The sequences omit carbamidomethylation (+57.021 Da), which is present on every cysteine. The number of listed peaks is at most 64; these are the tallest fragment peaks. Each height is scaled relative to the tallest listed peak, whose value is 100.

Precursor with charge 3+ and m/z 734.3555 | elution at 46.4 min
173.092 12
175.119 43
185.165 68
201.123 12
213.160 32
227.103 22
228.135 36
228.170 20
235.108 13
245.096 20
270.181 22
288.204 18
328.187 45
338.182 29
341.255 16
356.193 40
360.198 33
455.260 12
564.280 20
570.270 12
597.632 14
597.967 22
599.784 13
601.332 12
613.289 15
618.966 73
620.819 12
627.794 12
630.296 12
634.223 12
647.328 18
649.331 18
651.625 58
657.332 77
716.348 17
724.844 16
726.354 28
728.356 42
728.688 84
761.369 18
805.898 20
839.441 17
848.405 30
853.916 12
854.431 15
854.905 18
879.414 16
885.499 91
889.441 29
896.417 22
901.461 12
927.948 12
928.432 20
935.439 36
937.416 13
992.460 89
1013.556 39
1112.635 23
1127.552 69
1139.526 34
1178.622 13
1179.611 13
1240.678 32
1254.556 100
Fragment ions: 175.12 y1, 288.20 y2, 647.33 y10²⁺, 853.92 y14²⁺, 889.44 y15²⁺, 724.84 y12-NH3²⁺, 728.36 prec-H2O³⁺, 728.69 prec-NH3³⁺
Likeliest peptide: QASHAQLGDAYDQ(deam)EIRELR (low)
Observed mass: 2200.045 Da

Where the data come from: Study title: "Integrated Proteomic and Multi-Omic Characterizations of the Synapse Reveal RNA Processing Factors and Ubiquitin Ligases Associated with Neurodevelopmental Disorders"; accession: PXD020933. Species listed for the study: Homo sapiens and Mus musculus. Recorded for this sample: strain: hiPSC-derived induced neurons; material: induced neurons; time: 3 weeks; extract: postsynaptic density fraction. The sample was digested using trypsin. Setup: Q Exactive, HCD.